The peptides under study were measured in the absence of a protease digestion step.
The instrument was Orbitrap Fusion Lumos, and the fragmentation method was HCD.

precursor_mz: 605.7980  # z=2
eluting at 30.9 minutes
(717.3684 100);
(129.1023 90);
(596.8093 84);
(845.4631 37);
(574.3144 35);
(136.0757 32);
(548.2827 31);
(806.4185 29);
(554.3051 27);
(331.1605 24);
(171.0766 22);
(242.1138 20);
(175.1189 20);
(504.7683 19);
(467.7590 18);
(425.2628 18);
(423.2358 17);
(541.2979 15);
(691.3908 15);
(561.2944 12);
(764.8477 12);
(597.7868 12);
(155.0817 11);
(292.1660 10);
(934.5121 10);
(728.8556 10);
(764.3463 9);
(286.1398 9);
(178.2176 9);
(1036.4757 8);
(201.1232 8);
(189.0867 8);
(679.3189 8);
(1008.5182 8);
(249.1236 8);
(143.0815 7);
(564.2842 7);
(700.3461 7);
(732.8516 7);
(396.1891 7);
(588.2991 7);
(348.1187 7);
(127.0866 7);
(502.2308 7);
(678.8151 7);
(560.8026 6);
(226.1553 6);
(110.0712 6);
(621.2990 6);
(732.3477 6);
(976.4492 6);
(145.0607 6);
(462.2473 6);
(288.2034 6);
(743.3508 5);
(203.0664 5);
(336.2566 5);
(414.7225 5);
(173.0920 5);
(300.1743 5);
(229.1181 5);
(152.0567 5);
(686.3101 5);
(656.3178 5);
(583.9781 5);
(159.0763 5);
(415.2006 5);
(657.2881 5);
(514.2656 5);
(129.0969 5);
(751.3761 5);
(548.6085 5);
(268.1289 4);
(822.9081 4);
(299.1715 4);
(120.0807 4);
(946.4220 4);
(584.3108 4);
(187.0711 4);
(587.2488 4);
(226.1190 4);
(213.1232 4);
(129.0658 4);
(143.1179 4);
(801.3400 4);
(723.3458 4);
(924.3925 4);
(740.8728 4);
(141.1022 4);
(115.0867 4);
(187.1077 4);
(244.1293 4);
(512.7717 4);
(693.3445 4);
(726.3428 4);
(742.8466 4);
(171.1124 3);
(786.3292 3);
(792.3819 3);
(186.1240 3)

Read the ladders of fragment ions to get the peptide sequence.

With a charge of 2+, the precursor at m/z 605.7980 amounts to 1209.581 Da as a neutral molecule.

y ions read from the C-terminal end; the starting point is water plus a proton (19.018):
y1 175.1189: +156.1011 = R
y2 288.2034: +113.0845 = L/I
y3 425.2628: +137.0594 = H
y4 554.3051: +129.0423 = E
y5 717.3684: +163.0633 = Y
y6 845.4631: +128.0947 = K
y7 1008.5182: +163.0551 = Y
Intact peptide (MH+) less the final y ion: 202.07 = possibly A + M, or C + V, or D + S (order not shown)

b fragments, read from the N-terminus, starting with one proton (1.007):
b2 203.0664: +202.0591 = possibly A + M, or C + V, or D + S (order not shown)
b? 657.2881: +454.2217 = an unassigned stretch
b? 786.3292: +129.0411 = E
b? 1036.4757: +250.1465 = possibly H + L/I (order not shown)
Last b ion to whole peptide (MH+, less water): 156.10 = R

Combined: <gap 202.0591>YKYEHLR. These steps give only the mass of each gap. Each L may be isoleucine.

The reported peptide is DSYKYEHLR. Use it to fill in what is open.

The gap of 202.0591 is DS, calculated 202.059.
Calculated mass 1209.578 Da; observed 1209.581 Da.

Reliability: 0.99
Fragment ions: {"110.0712": "imm H", "136.0757": "imm Y", "175.1189": "y1", "203.0664": "b2", "288.2034": "y2", "348.1187": "b3-H2O", "414.7225": "y6-NH3^2", "423.2358": "y6^2", "425.2628": "y3", "504.7683": "y7^2", "548.2827": "y8^2", "554.3051": "y4", "657.2881": "b5", "700.3461": "y5-NH3", "717.3684": "y5", "786.3292": "b6", "845.4631": "y6", "1008.5182": "y7", "1036.4757": "b8"}